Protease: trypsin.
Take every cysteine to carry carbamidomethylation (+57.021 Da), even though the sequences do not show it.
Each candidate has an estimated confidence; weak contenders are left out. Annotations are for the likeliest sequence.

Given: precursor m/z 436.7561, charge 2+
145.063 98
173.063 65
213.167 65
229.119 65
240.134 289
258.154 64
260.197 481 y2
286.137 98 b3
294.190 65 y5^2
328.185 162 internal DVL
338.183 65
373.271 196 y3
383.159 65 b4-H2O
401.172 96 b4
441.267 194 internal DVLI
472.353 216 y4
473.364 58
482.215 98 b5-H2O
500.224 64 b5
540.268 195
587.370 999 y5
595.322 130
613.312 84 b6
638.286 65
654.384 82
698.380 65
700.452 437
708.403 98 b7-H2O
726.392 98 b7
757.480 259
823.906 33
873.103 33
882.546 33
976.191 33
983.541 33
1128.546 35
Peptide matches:
#1 ADVDVLIK (prob. 85%)
Mods: none
Molecular formula: C39H69N9O13
Calculated monoisotopic mass: 871.5015 Da
Mass error: -4.4 ppm
Bonds covered: 5 of 7
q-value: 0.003
Residues the ladder does not order: A1-V3